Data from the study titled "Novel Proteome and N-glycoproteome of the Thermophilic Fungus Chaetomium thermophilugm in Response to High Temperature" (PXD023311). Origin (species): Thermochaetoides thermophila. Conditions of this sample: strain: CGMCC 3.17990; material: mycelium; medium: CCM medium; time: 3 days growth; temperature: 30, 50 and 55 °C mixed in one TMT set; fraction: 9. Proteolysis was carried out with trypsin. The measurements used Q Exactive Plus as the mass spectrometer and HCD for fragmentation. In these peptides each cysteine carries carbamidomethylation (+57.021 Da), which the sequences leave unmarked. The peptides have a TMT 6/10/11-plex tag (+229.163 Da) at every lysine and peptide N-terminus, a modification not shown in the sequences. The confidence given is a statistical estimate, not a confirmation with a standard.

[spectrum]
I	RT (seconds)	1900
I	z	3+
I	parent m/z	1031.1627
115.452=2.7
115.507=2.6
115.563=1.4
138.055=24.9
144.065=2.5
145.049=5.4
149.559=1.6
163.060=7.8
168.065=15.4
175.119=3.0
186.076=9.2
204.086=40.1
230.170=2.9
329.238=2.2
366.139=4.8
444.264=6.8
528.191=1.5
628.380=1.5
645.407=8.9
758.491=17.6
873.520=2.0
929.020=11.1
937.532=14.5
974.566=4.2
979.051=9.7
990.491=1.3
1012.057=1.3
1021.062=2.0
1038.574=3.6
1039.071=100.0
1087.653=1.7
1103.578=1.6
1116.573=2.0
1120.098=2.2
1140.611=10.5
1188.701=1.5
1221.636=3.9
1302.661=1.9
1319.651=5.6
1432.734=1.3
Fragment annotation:
ion	m/z
y1 +R	175.119
y5	645.407
y6 +I	758.491
y7 +D	873.520
y8 +T	974.566
y9 +L	1087.653
y10 +T	1188.701
b1 +V	329.238
b2 +D	444.264
b8	1116.573
y5-17	628.380
HexNAc fragment	138.055
HexNAc fragment	144.065
HexNAc-2H2O	168.065
HexNAc-H2O	186.076
HexNAc	204.086
HexHexNAc	366.139
Hex2HexNAc	528.191
Y0^2	937.532
Y1^2	1039.071
Y2^2	1140.611
Y3^2	1221.636
Y4^2	1302.661
intact tag	230.170
Peptide call: VDN(HexNAc2Hex5)QTLTDIPLFLR via the M+1 peak
Reliability: 0.90
Chemical formula: C128[13C]4H217N22[15N]O60
Share of listed intensity explained: 82%
Bonds covered: 9 of 13
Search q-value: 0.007
Protein's organism: Chaetomium thermophilum
Measured neutral mass: 3090.466 Da (M+1 peak)
Residues whose order the peaks leave open: N3-Q4, P10-L13